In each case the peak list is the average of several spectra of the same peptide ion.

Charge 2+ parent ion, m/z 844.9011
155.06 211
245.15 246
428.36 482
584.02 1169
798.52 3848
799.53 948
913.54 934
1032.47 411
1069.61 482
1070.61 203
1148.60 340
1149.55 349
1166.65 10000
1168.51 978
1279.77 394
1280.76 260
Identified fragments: y(4) = 428.36; y(8) = 798.52; y(9) +D = 913.54; y(11) +GV = 1069.61; y(12) +P = 1166.65; y(12)(2+) = 584.02; y(13) +I = 1279.77; y(12)-H2O = 1148.60; y(12)-NH3 = 1149.55; b(2)-H2O = 245.15; y(8) isotope = 799.53; y(11) isotope = 1070.61; y(13) isotope = 1280.76
Top hit: M[Oxidation]DFIPGVDGPSEGVPR [high]
Explained intensity: 92%
Bond coverage: 6 of 15
Order taken from the database: M1-F3, G6-V7, G9-E12, G13-R16

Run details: Species of origin: Zea mays. Ions fragmented via HCD. The fragment scans are low resolution (about ±0.5 m/z).